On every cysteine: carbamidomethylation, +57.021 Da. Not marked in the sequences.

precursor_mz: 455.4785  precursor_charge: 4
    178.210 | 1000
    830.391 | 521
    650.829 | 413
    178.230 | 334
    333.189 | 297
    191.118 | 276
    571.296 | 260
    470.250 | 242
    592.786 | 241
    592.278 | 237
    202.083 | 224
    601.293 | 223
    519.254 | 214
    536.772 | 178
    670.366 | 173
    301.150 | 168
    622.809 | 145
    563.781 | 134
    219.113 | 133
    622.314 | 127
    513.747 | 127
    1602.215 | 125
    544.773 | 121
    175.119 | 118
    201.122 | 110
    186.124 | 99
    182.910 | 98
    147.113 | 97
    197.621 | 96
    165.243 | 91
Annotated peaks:
* 175.119 = y1
* 191.118 = a2
* 202.083 = internal SN
* 219.113 = b2
* 301.150 = internal SNV
* 333.189 = y3
* 470.250 = y4
* 519.254 = b5
* 536.772 = y8++
* 571.296 = y5
* 592.278 = y9-H2O++
* 592.786 = y9-NH3++
* 601.293 = y9++
* 650.829 = y10++
* 670.366 = y6
* 830.391 = y7
Interpretation: FASNVVEK(+114.04)CVTHASR
Certainty: 99%
Chemical formula: C76H123N25O25S; Precursor mass error: +0.3 ppm; Explained intensity: 59%; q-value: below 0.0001

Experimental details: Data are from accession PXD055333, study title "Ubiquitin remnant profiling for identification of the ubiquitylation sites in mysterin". The specimen is from Homo sapiens. The sample was digested using trypsin. Instrument used: Orbitrap Fusion Lumos. Fragmentation used: HCD.